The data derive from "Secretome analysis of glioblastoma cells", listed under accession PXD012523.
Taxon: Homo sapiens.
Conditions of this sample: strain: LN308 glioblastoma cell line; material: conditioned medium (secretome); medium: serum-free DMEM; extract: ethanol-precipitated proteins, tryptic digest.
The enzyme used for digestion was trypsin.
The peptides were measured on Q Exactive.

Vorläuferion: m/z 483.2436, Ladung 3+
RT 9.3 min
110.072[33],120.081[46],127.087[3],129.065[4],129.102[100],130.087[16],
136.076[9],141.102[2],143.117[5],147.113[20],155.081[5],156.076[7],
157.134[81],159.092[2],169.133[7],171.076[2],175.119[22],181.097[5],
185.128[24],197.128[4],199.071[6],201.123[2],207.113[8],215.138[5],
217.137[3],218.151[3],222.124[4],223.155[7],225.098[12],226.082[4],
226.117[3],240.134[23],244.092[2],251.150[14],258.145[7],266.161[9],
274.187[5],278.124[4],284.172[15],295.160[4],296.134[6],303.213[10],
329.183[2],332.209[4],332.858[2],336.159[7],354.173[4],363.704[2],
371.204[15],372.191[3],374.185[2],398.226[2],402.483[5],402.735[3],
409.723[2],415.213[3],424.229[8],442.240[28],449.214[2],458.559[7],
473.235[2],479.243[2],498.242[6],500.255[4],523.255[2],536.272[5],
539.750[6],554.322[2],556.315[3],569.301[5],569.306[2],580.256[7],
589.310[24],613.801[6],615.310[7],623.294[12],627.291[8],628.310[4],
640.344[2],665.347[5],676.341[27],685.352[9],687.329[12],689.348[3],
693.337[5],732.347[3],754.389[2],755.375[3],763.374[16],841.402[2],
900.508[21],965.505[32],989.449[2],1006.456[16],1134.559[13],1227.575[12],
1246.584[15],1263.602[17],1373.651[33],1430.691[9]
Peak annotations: 147.113 (y1 +K) | 284.172 (y2 +H) | 371.204 (y3 +S) | 442.240 (y4 +A) | 589.310 (y5 +F) | 295.160 (y5^2+) | 676.341 (y6 +S) | 763.374 (y7 +S) | 1006.456 (y9 +NE) | 1134.559 (y10 +K) | 1263.602 (y11 +E) | 185.128 (b2 +AL) | 685.352 (b6) | 129.102 (y1-H2O) | 130.087 (y1-NH3) | 266.161 (y2-H2O) | 424.229 (y4-H2O) | 623.294 (y11-H2O^2+) | 841.402 (b8-H2O) | 989.449 (b9-NH3) | 157.134 (a2) | 225.098 (internal-SH) | 226.082 (internal-NE-H2O) | 240.134 (internal-EK-H2O) | 244.092 (internal-NE) | 258.145 (internal-EK) | 278.124 (internal-ASH-H2O) | 296.134 (internal-ASH) | 372.191 (internal-EKN) | 110.072 (imm(H)) | 120.081 (imm(F))
Potential peptides: {"ALEKNESSFASHK": "99%"}
Modified residues: none | Formula: C62H98N18O22 | Intensity explained: 58% | Cleavages seen: 10 of 12 | Protein: Regulator of microtubule dynamics protein 1 (RMDN1, Q96DB5) | Location: 153-165 | Species: Homo sapiens | Observed mass: 1446.709 Da | Residues the ladder does not order: A1-L2, N5-E6